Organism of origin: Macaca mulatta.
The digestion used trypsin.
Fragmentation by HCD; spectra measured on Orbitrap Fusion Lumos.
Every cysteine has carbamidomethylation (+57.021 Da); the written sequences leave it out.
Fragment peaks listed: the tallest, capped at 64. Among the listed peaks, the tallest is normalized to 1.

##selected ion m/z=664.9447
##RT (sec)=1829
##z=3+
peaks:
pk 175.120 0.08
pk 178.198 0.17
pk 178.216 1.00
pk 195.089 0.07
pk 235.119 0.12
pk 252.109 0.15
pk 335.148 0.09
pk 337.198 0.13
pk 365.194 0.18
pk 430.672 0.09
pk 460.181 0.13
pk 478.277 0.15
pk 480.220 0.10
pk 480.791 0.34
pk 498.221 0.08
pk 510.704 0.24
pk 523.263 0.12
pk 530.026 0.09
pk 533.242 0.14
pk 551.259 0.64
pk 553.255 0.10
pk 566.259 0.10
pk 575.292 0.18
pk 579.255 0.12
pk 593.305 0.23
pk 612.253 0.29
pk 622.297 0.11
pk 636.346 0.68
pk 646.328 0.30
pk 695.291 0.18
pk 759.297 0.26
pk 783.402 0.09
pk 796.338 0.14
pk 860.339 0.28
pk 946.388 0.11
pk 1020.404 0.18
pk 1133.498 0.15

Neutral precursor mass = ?
1991.812 Da, calculated as (m/z − 1.00728) × 3.

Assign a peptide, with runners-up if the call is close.
TPENHPNDDLTM[+15.9949]NYCR
Confidence in the match: 0.99

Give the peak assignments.
y1 175.12; y2 335.15; y6^2 430.67; y3 498.22; b9^2 510.70; a5 551.26; b5 579.26; y4 612.25; y5-64 695.29; y5 759.30; y6-64 796.34; y6 860.34; y15^2 946.39; b9 1020.40; b10 1133.50

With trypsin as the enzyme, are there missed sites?
None.